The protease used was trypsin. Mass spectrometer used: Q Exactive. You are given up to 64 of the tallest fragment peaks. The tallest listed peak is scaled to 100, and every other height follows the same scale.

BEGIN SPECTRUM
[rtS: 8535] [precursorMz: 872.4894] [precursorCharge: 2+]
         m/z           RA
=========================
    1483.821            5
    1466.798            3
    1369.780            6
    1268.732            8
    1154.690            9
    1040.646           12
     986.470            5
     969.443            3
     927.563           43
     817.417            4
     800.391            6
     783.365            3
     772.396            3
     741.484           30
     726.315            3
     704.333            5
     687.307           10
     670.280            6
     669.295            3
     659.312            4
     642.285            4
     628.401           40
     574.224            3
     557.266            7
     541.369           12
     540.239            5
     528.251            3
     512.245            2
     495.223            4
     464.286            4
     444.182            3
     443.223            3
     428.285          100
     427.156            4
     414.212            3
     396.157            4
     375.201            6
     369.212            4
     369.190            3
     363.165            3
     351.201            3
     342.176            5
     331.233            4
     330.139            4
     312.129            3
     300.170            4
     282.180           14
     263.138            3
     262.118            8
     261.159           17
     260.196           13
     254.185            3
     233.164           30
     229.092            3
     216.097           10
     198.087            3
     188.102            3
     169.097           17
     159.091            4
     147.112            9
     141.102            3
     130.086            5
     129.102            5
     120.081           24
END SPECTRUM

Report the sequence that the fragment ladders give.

Precursor (2+) at m/z 872.4894: neutral mass 1742.964 Da.

y series | from C-terminus | start H2O + H+ (19.018):
y1 147.112: +128.094 = K
y2 260.196: +113.084 = L/I
y3 331.233: +71.037 = A
y4 428.285: +97.052 = P
y5 541.369: +113.084 = L/I
y6 628.401: +87.032 = S
y7 741.484: +113.083 = L/I
y8 927.563: +186.079 = W
y9 1040.646: +113.083 = L/I
y10 1154.690: +114.044 = N
y11 1268.732: +114.042 = N
y12 1369.780: +101.048 = T
y13 1483.821: +114.041 = N
From the last y ion to the intact peptide (MH+): 260.15 = a gap that fits F + L/I (order open)

From the N-terminus, the b series, with one proton (1.007) as its origin:
b2 261.159: +260.152 = a gap that fits F + L/I (order open)
b3 375.201: +114.042 = N
b? 704.333: +329.132 = a gap, not read here
b? 817.417: +113.084 = L/I

Result: [gap 260.152]NTNNLWLSLPALK, incomplete where a mass is shown. Leu and Ile weigh the same, so both are written L.

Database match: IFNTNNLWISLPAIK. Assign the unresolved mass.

Gap 260.152 -> IF (260.152)
The whole peptide comes to 1742.972 Da, against 1742.964 measured.

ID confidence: 0.99
Peak annotations:
m/z 120.081: F immonium
m/z 129.102: y1-H2O+
m/z 130.086: y1-NH3+
m/z 141.102: PA-CO internal
m/z 147.112: y1+
m/z 159.091: W immonium
m/z 169.097: PA internal
m/z 188.102: NT-CO internal
m/z 198.087: NT-H2O internal
m/z 216.097: NT internal
m/z 229.092: NN internal
m/z 233.164: a2+
m/z 260.196: y2+
m/z 261.159: b2+
m/z 262.118: FN internal
m/z 282.180: LPA internal
m/z 300.170: LW internal
m/z 312.129: NTN-H2O internal
m/z 330.139: NTN internal
m/z 331.233: y3+
m/z 342.176: NNL internal
m/z 363.165: FNT internal
m/z 369.212: SLPA internal
m/z 375.201: b3+
m/z 414.212: NLW internal
m/z 428.285: y4+
m/z 443.223: TNNL internal
m/z 444.182: NTNN internal
m/z 464.286: y8++
m/z 528.251: NNLW internal
m/z 541.369: y5+
m/z 628.401: y6+
m/z 687.307: b6-NH3+
m/z 704.333: b6+
m/z 741.484: y7+
m/z 800.391: b7-NH3+
m/z 817.417: b7+
m/z 927.563: y8+
m/z 986.470: b8-NH3+
m/z 1040.646: y9+
m/z 1154.690: y10+
m/z 1268.732: y11+
m/z 1369.780: y12+
m/z 1483.821: y13+